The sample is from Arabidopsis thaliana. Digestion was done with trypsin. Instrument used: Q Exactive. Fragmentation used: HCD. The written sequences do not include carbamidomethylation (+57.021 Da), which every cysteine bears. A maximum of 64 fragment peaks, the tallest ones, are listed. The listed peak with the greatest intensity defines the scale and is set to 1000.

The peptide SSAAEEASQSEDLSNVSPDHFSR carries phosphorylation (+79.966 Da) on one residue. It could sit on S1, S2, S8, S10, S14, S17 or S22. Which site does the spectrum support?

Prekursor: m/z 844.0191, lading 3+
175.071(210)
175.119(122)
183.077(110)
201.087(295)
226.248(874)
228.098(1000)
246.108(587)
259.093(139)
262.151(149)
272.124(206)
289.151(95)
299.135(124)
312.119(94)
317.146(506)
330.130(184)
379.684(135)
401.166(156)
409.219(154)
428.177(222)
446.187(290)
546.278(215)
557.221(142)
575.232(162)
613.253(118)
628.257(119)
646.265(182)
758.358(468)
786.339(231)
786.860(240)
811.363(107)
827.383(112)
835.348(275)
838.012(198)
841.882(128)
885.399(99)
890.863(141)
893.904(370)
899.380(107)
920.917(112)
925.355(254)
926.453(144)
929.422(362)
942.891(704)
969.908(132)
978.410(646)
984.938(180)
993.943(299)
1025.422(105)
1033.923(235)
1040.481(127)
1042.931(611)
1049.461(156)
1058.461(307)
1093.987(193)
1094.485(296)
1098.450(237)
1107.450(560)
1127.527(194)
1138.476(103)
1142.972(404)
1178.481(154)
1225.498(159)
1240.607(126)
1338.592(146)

S17 is the modified position, so the peptide reads SSAAEEASQSEDLSNVS(+79.97)PDHFSR. On the basis of y7 at 925.355 and y9 at 1138.476, the site that fits is S17, not S14. The modification must be on S17, not on S22, to fit y3 at 409.219, y4 at 546.278 and y6 at 758.358. y7 at 925.355, y10 at 1225.498 and y11 at 1338.592 can be explained by S17 but not by S10.

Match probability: 99%
Fragment ions: y1 = 175.119, y2 = 262.151, y3 = 409.219, y4 = 546.278, y6 = 758.358, y6^2 = 379.684, y7 = 925.355, y9 = 1138.476, y10 = 1225.498, y10^2 = 613.253, y11 = 1338.592, y14^2 = 835.348, y15^2 = 899.380, y16^2 = 942.891, y17^2 = 978.410, y18^2 = 1042.931, y19^2 = 1107.450, y20^2 = 1142.972, b2 = 175.071, b3 = 246.108, b4 = 317.146, b5 = 446.187, b6 = 575.232, b7 = 646.265, y7-H3PO4 = 827.383, y8-H3PO4 = 926.453, y9-H3PO4 = 1040.481, y10-H3PO4 = 1127.527, y11-H3PO4 = 1240.607, y15-NH3^2 = 890.863, y16-H3PO4^2 = 893.904, y17-H3PO4^2 = 929.422, y18-H3PO4^2 = 993.943, y18-H2O^2 = 1033.923, y19-H3PO4^2 = 1058.461, y19-H2O^2 = 1098.450, y20-H3PO4^2 = 1093.987, b3-H2O = 228.098, b4-H2O = 299.135, b5-H2O = 428.177, b6-H2O = 557.221, b7-H2O = 628.257, a4 = 289.151, precursor-H3PO4^3 = 811.363, precursor-H2O^3 = 838.012, int. AE-H2O = 183.077, int. AE = 201.087, int. EE = 259.093, int. AAE = 272.124, int. AEE-H2O = 312.119, int. AEE = 330.130, int. AAEE = 401.166, y20-H3PO4^2 M+1 = 1094.485